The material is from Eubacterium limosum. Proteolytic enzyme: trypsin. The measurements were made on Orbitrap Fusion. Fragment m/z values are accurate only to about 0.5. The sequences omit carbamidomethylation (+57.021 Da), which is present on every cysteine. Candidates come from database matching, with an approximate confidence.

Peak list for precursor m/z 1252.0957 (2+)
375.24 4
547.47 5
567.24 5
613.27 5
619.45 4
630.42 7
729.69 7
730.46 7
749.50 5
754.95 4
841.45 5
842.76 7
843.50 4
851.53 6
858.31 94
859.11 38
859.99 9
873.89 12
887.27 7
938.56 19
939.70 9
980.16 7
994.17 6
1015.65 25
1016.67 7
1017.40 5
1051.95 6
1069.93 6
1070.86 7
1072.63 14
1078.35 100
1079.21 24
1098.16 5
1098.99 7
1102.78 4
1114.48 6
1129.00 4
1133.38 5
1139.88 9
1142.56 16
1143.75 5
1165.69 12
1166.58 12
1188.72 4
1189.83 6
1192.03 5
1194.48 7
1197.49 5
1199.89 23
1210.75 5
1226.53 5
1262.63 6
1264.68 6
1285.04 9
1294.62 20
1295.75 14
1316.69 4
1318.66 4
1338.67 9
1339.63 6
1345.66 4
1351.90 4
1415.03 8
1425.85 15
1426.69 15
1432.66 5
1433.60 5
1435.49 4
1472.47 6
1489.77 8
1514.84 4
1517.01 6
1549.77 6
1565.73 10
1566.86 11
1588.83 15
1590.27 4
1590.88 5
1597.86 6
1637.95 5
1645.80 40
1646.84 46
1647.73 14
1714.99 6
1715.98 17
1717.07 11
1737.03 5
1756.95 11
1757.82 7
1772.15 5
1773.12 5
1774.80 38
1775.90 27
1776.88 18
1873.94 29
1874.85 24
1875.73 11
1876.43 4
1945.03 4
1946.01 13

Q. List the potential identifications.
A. GYQPAIVEGYMENLSYEAIEAR (0.99)

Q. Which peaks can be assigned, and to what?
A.
* 375.24 = y(3)
* 613.27 = b(6)-17
* 630.42 = b(6)
* 841.45 = b(8)-17
* 851.53 = y(7)
* 858.31 = b(8)
* 859.11 = b(8) M+1
* 938.56 = y(8)
* 939.70 = y(8) M+1
* 994.17 = y(17)^2
* 1078.35 = y(19)^2
* 1165.69 = y(10)
* 1294.62 = y(11)
* 1295.75 = y(11) M+1
* 1338.67 = b(12)
* 1339.63 = b(12) M+1
* 1425.85 = y(12)
* 1426.69 = y(12) M+1
* 1565.73 = b(14)
* 1566.86 = b(14) M+1
* 1588.83 = y(13)
* 1645.80 = y(14)
* 1646.84 = y(14) M+1
* 1774.80 = y(15)
* 1775.90 = y(15) M+1
* 1873.94 = y(16)
* 1874.85 = y(16) M+1
* 1945.03 = b(17)